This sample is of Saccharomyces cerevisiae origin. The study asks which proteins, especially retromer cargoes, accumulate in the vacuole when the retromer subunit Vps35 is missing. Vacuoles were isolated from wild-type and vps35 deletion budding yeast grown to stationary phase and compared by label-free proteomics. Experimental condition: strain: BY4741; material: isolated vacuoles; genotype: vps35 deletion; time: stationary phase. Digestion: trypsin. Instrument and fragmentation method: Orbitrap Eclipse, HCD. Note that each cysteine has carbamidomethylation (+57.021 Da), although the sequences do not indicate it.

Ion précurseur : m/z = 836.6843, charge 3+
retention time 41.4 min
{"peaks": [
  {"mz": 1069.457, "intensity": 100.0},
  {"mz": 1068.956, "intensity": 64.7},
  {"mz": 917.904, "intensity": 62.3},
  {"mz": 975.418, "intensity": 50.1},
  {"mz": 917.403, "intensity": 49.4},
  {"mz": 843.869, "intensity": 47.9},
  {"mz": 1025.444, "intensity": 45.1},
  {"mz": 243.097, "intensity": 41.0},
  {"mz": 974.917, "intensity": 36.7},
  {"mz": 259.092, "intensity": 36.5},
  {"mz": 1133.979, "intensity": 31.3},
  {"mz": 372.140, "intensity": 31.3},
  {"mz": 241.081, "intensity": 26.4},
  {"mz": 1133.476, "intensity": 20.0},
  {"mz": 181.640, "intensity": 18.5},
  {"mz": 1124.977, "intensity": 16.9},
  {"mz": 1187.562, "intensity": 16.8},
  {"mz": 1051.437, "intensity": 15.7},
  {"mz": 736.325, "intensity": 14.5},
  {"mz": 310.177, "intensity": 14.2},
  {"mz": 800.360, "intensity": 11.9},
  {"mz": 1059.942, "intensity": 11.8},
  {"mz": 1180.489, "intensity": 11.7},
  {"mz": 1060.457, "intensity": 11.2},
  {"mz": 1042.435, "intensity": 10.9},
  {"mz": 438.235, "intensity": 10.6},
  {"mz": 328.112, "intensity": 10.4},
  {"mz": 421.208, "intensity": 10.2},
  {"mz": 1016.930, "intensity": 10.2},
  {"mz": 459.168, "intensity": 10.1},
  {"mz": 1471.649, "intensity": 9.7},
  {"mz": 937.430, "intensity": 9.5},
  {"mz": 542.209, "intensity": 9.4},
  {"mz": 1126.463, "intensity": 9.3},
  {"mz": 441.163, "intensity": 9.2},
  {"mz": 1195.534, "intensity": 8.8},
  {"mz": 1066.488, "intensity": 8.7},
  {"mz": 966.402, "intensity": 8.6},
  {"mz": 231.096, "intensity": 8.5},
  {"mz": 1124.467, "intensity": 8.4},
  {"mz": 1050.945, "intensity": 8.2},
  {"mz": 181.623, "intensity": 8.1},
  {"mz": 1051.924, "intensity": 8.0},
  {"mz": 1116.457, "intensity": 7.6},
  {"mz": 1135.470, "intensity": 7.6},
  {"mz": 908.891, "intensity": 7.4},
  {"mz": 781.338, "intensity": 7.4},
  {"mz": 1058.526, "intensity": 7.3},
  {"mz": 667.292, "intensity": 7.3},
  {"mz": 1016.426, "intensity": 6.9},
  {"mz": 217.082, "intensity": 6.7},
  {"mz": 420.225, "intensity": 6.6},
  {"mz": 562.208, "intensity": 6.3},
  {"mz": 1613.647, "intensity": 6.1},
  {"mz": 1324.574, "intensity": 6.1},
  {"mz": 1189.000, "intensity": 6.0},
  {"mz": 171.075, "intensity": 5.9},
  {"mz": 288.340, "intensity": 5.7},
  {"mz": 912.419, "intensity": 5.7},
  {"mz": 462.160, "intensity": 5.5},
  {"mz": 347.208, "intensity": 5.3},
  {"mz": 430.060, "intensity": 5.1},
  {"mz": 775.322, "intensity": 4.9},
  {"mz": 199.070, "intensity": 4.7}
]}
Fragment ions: 310.18 [y2] | 438.24 [y3] | 781.34 [y6] | 1066.49 [y8] | 1195.53 [y9] | 1324.57 [y10] | 1471.65 [y11] | 736.33 [y11++] | 800.36 [y12++] | 843.87 [y13++] | 917.40 [y14++] | 974.92 [y15++] | 1025.44 [y16++] | 1068.96 [y17++] | 1133.48 [y18++] | 243.10 [b2] | 372.14 [b3] | 459.17 [b4] | 420.23 [y3-H2O] | 421.21 [y3-NH3] | 908.89 [y14-NH3++] | 966.40 [y15-NH3++] | 1016.43 [y16-H2O++] | 1016.93 [y16-NH3++] | 1059.94 [y17-H2O++] | 1060.46 [y17-NH3++] | 1124.47 [y18-H2O++] | 1124.98 [y18-NH3++] | 1189.00 [y19-H2O++] | 441.16 [b4-H2O] | 542.21 [b5-H2O] | 199.07 [int ES-H2O] | 217.08 [int ES] | 231.10 [int EE-CO] | 241.08 [int EE-H2O] | 259.09 [int EE] | 917.90 [y14++ iso1] | 975.42 [y15++ iso1] | 1069.46 [y17++ iso1] | 1133.98 [y18++ iso1]
Likeliest peptide: [+42.0106]-AEESTDFSQFEEERNNDQYK, 99%
Modified residues: acetylation on the N-terminus
Chemical formula: C105H150N28O44
Calculated monoisotopic mass: 2507.0361 Da
Precursor mass error: -2.0 ppm
Matched intensity: 81%
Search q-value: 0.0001
Protein: Rho GDP-dissociation inhibitor (RDI1, Q12434)
Taxon: Saccharomyces cerevisiae
Neutral mass: 2507.031 Da
Order taken from the database: A1-E2, E13-R14, N15-D17, Y19-K20